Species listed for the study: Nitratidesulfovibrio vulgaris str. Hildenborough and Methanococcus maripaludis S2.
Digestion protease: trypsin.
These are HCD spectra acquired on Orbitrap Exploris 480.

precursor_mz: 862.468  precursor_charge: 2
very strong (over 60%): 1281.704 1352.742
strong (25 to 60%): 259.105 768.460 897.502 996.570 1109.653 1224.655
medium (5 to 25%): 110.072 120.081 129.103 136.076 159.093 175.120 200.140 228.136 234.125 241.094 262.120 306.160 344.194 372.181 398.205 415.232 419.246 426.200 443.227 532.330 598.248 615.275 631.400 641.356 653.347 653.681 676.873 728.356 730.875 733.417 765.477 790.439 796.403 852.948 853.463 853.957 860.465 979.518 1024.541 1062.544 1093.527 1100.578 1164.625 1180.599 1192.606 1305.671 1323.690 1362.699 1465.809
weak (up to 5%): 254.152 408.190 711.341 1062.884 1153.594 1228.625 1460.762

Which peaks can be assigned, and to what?
110.072,imm. H
175.120,y1
200.140,int. NL-CO
228.136,int. NL
241.094,b3-H2O
259.105,b3
306.160,y2
415.232,a5
419.246,y3
426.200,b5-NH3
443.227,b5
532.330,y4
598.248,b7-NH3
615.275,b7
631.400,y5
641.356,y11++
653.347,b13++
676.873,y12++
711.341,b8-NH3
728.356,b8
733.417,y13++
768.460,y6
790.439,y14++
853.463,precursor-H2O++
853.957,precursor-NH3++
897.502,y7
996.570,y8
1093.527,b11
1109.653,y9
1192.606,b12
1281.704,y11
1352.742,y12

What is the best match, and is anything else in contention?
GSNLAGDIVEHVLLMR (confidence 99%)
Probably co-isolated: NFGSWLYHEILEPGVLMHVAESGDKVYTVR, charge 4, m/z 862.44; its peaks: b2 262.120, y9 1024.541, y10 1153.594, y12 1323.690, y13 1460.762